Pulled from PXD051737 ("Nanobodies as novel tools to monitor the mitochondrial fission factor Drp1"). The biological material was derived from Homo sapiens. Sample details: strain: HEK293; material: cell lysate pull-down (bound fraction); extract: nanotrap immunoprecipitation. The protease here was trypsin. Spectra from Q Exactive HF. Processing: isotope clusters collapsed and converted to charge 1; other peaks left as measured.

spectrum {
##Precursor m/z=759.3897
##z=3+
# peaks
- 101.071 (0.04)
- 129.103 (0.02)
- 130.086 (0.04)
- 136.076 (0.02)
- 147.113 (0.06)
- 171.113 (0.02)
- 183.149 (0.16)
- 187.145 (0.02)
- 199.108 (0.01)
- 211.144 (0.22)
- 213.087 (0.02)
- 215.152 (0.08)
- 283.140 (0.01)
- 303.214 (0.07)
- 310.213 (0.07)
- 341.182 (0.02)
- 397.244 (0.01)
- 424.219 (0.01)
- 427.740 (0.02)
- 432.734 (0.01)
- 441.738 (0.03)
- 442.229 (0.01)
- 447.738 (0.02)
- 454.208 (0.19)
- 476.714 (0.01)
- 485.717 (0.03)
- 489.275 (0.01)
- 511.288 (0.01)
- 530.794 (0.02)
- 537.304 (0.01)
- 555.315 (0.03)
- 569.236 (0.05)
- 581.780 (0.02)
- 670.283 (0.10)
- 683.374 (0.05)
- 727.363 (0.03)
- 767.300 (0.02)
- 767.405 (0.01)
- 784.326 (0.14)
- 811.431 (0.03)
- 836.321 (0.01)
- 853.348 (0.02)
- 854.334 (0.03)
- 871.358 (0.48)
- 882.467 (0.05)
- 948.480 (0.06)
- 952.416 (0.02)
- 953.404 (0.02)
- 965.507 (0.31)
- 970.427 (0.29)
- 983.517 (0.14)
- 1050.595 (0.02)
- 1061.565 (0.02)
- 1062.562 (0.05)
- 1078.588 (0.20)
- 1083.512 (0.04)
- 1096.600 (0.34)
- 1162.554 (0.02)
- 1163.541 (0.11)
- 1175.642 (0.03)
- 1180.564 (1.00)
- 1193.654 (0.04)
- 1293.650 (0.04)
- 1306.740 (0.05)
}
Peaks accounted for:
ion	m/z
y(1) +K	147.113
y(2) +R	303.214
y(3) +C[+47.9847]	454.208
y(4) +D	569.236
y(5) +T	670.283
y(6) +N	784.326
y(7) +S	871.358
y(8) +V	970.427
y(8)^2	485.717
y(9) +I	1083.512
y(10) +P	1180.564
y(11) +L	1293.650
b(2) +TP	199.108
b(4) +DK	442.229
b(5) +L	555.315
b(6) +Q	683.374
b(7) +Q	811.431
b(8) +A	882.467
b(8)^2	441.738
b(9) +T	983.517
b(10) +L	1096.600
b(11) +P	1193.654
b(12) +I	1306.740
y(1)-18	129.103
y(1)-17	130.086
y(6)-17	767.300
y(7)-18	853.348
y(7)-17	854.334
y(8)-18	952.416
y(8)-17	953.404
y(8)-18^2	476.714
y(10)-18	1162.554
y(10)-17	1163.541
y(10)-18^2	581.780
b(4)-18	424.219
b(5)-18	537.304
b(8)-18^2	432.734
b(9)-18	965.507
b(10)-18	1078.588
b(11)-18	1175.642
a(2)	171.113
int. LP-28	183.149
int. LP	211.144
int. PD	213.087
int. PIV	310.213
int. PDK	341.182
int. PIVS	397.244
int. PIVSN	511.288
Imm-Q	101.071
Possible peptides: {"TPDKLQQATLPIVSNTDC[+47.9847]RK": "90%"}
Formula: C94H162N28O35S; Theoretical neutral mass: 2275.1478 Da; Explained intensity: 92%; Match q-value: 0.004; Neutral mass: 2275.147 Da